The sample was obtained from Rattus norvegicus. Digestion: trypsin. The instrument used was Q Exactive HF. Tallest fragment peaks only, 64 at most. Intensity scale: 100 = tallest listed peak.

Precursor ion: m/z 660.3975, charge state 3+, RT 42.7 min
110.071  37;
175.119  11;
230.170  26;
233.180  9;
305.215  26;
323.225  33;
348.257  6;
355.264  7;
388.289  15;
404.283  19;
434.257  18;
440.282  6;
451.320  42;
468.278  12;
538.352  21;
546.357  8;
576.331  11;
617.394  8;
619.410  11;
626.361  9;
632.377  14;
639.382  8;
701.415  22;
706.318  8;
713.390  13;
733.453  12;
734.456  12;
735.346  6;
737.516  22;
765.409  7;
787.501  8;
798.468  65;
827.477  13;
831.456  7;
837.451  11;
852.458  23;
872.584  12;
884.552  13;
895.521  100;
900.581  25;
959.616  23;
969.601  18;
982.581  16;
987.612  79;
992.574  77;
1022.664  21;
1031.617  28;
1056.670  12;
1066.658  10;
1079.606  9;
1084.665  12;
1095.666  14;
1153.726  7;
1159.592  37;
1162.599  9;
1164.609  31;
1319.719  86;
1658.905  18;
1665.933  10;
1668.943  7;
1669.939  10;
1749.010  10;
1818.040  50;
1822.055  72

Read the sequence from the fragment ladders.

The precursor is at m/z 660.3975, its charge is 3+, and its neutral mass is 1978.171 Da.

y-ion series, C-terminus onward, starting at 19.018 (water plus a proton):
y1 451.320: +432.302 = K(+304.21)
y2 538.352: +87.032 = S
y3 701.415: +163.063 = Y
y4 798.468: +97.053 = P
y5 895.521: +97.053 = P
y6 992.574: +97.053 = P
y7 1079.606: +87.032 = S
Last y ion to whole peptide (MH+): 899.57 = a gap, perhaps K(+304.21) + Y, after taking off the terminal +304.21

b ladder, starting at 1.007 for a proton, read from the N-terminus:
b1 737.516: +736.509 = K(+304.21) with the terminal +304.21
b2 900.581: +163.065 = Y
b3 987.612: +87.031 = S
b4 1084.665: +97.053 = P

Record: peptide (tmtpro)-K(tmtpro)YSPPPYSK(tmtpro), matched; mass 1978.171 Da, calculated.

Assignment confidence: very strong
Fragment assignments: 451.320 = y1, 538.352 = y2, 701.415 = y3, 798.468 = y4, 895.521 = y5, 992.574 = y6, 1079.606 = y7, 737.516 = b1, 900.581 = b2, 987.612 = b3, 1084.665 = b4, 969.601 = b3-18, 1066.658 = b4-18, 872.584 = a2, 959.616 = a3, 1056.670 = a4, 305.215 = intact tag